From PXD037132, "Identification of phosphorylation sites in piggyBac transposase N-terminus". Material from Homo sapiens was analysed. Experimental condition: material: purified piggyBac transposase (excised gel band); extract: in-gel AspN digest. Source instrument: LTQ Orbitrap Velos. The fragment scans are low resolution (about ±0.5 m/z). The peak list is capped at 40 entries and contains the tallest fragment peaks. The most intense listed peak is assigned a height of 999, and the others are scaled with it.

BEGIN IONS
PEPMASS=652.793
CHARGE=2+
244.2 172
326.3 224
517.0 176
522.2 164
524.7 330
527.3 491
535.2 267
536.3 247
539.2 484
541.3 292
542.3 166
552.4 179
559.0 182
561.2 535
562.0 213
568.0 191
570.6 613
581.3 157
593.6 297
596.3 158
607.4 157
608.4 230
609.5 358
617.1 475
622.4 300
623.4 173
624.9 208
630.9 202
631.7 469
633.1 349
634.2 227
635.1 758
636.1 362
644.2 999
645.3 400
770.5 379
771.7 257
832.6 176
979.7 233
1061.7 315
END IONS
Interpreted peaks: 644.2 parent-H2O²⁺ | 570.6 b10²⁺ | 609.5 y10²⁺ | 1061.7 y9 | 979.7 b9 | 326.3 y2 | 832.6 b8 | 244.2 b2 | 581.3 b6-NH3
Best match: SRPVGTSM[Oxidation]FC[Carbamidomethyl]F - 0.95
Modifications: oxidation on M8 and carbamidomethylation on C10
Molecular formula: C56H85N15O17S2
Calculated mass: 1303.5689 Da
Share of listed intensity explained: 26%
Backbone bonds with an ion: 5 of 10
Observed mass: 1303.571 Da
Residues whose order the peaks leave open: P3-M8